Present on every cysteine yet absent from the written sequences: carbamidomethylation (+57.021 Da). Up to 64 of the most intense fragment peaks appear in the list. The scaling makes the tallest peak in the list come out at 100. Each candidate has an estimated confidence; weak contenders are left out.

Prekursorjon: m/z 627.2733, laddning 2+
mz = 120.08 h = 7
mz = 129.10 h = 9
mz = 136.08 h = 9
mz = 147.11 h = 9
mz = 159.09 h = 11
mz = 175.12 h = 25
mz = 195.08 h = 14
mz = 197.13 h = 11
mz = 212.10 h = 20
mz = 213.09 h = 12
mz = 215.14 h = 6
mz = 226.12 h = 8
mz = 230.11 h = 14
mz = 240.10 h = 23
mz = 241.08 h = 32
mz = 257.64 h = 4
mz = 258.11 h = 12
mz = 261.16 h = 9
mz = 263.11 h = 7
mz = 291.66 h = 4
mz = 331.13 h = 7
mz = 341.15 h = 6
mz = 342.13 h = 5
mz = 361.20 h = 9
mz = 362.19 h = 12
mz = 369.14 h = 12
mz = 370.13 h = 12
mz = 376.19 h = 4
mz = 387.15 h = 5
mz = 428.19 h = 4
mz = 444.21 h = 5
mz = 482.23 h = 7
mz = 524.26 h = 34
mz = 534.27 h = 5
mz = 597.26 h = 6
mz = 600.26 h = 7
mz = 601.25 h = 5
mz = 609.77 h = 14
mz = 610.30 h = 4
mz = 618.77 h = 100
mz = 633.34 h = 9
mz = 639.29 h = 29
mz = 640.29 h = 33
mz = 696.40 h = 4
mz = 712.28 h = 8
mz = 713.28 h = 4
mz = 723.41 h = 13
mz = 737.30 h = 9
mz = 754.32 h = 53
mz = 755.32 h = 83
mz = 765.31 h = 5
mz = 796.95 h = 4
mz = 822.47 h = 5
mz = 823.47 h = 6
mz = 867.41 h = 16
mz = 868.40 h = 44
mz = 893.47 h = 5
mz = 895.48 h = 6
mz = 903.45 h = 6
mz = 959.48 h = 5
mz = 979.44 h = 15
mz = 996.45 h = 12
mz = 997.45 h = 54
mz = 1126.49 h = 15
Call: QEEIDDYWR (very high)
Mods: none; Calculated monoisotopic mass: 1252.5360 Da; Species: Aspergillus oryzae; Precursor neutral mass: 1252.532 Da
Peak assignments: precursor-NH3(2+) = 618.77; y5 = 754.32; y3 = 524.26; b2-NH3 = 241.08; y4 = 639.29; y1 = 175.12; b2-H2O = 240.10; y6 = 867.41; a2 = 230.11; y7 = 996.45; b2 = 258.11; b3-H2O = 369.14; b3-NH3 = 370.13; immonium W = 159.09; immonium Y = 136.08; y2 = 361.20; b6-H2O = 712.28; b4-H2O = 482.23; b3 = 387.15

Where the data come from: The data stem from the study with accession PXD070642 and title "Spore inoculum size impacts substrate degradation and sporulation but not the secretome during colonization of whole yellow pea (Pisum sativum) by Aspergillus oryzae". The study's record names Lathyrus oleraceus and Aspergillus oryzae RIB40. Aqueous extracts of colonized peas; SDC lysis, TCEP/CAA reduction-alkylation, Lys-C/trypsin digestion, C18 cleanup; nanoLC C18 85 min gradient, Orbitrap Exploris 480 DDA HCD, technical triplicates. Sample details: material: aqueous extract of colonized pea; time: 7 days; medium: whole yellow pea (solid-state fermentation). The protein sample was treated with trypsin for digestion. These spectra were measured on Orbitrap Exploris 480.